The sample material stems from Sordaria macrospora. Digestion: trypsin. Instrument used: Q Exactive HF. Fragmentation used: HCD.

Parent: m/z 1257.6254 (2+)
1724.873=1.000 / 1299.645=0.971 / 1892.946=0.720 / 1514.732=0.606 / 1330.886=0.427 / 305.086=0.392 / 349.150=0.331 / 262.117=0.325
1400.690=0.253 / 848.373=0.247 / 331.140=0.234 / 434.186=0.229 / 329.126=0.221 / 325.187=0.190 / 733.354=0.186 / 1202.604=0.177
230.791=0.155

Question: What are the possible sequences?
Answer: FNSLC(cam)PAPLNTPLLQDWLGDDK (99%)

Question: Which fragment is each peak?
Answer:
434.19 → y4
733.35 → y6
848.37 → y7
1202.60 → y10
1299.65 → y11
1400.69 → y12
1514.73 → y13
1724.87 → y15
1892.95 → y17
262.12 → b2
349.15 → b3
331.14 → b3-H2O
325.19 → internal PLN
329.13 → internal C(cam)PA

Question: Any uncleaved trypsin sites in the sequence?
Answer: None.